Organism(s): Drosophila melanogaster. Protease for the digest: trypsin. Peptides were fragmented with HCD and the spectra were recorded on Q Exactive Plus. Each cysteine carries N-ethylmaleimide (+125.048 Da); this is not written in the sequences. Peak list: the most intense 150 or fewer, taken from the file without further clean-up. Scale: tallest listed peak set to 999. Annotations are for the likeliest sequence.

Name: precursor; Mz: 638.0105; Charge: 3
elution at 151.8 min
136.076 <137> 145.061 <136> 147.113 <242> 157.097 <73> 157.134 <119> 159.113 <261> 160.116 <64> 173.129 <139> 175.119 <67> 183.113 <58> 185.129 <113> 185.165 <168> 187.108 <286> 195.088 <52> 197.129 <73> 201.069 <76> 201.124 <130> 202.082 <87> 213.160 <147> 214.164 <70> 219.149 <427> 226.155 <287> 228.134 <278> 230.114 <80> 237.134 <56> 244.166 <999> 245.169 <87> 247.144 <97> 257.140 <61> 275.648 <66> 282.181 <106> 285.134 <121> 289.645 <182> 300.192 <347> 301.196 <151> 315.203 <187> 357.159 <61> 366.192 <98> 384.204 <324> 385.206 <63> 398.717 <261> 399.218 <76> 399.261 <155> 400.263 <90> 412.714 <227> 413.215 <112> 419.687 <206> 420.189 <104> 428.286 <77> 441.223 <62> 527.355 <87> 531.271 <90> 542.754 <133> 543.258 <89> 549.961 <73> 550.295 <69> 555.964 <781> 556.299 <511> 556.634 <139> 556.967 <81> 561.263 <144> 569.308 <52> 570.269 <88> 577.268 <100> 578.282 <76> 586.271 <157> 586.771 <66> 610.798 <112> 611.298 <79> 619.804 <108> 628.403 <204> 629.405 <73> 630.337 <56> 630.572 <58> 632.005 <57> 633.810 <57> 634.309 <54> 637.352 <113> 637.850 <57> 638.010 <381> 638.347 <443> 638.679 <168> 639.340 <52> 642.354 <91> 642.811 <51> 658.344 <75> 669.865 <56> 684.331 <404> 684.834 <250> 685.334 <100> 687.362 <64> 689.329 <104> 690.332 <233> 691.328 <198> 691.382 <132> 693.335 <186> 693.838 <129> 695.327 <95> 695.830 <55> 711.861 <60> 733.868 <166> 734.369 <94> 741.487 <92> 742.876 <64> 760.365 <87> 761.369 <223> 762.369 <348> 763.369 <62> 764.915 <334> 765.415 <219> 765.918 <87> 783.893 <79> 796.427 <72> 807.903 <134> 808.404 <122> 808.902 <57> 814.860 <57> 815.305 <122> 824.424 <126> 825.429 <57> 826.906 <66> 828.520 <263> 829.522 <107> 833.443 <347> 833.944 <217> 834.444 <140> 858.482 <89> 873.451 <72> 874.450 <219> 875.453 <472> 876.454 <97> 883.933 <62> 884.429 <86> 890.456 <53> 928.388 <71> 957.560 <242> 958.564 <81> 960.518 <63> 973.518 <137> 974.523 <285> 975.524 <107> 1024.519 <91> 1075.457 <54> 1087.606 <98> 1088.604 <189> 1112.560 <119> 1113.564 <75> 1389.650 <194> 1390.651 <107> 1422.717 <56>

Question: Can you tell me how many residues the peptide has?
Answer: 17 residues long.

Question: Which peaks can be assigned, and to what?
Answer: 147.113 -> y1+ +K | 244.166 -> y2+ +P | 315.203 -> y3+ +A | 428.286 -> y4+ +L | 527.355 -> y5+ +V | 628.403 -> y6+ +T | 741.487 -> y7+ +I | 828.520 -> y8+ +S | 957.560 -> y9+ +E | 1088.604 -> y10+ +M | 691.382 -> y13++ +VGH | 764.915 -> y14++ +F | 833.443 -> y15++ +H | 555.964 -> y15+++ | 247.144 -> b2+ +FV | 384.204 -> b3+ +H | 531.271 -> b4+ +F | 630.337 -> b5+ +V | 687.362 -> b6+ +G | 824.424 -> b7+ +H | 412.714 -> b7++ | 542.754 -> b9++ +ME | 586.271 -> b10++ +S | 642.811 -> b11++ +I | 693.335 -> b12++ +T | 742.876 -> b13++ +V | 226.155 -> y2-H2O+ | 366.192 -> b3-H2O+ | 577.268 -> b10-H2O++ | 633.810 -> b11-H2O++ | 684.331 -> b12-H2O++ | 733.868 -> b13-H2O++ | 874.450 -> b16-H2O++ | 219.149 -> a2+ | 796.427 -> a7+ | 632.005 -> p-H2O+++ | 638.010 -> p+++ | 157.097 -> internal-VG | 157.134 -> internal-LA-CO | 173.129 -> internal-SI-CO | 183.113 -> internal-SI-H2O | 185.129 -> internal-LA | 185.165 -> internal-VL-CO | 195.088 -> internal-GH | 201.124 -> internal-SI | 213.160 -> internal-VL | 237.134 -> internal-VH | 257.140 -> internal-HF-CO | 282.181 -> internal-LAP | 285.134 -> internal-HF | 441.223 -> internal-HFVG | 245.169 -> y2+ isotope | 385.206 -> b3+ isotope | 413.215 -> b7++ isotope | 543.258 -> b9++ isotope | 556.299 -> y15+++ isotope | 556.634 -> y15+++ 2nd isotope | 556.967 -> y15+++ 3rd isotope | 586.771 -> b10++ isotope | 629.405 -> y6+ isotope | 634.309 -> b11-H2O++ isotope | 638.347 -> p+++ isotope | 638.679 -> p+++ 2nd isotope | 684.834 -> b12-H2O++ isotope | 685.334 -> b12-H2O++ 2nd isotope | 693.838 -> b12++ isotope | 734.369 -> b13-H2O++ isotope | 765.415 -> y14++ isotope | 765.918 -> y14++ 2nd isotope | 825.429 -> b7+ isotope | 829.522 -> y8+ isotope | 833.944 -> y15++ isotope | 834.444 -> y15++ 2nd isotope | 958.564 -> y9+ isotope

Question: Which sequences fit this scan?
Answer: FVHFVGHMESITVLAPK (almost certain)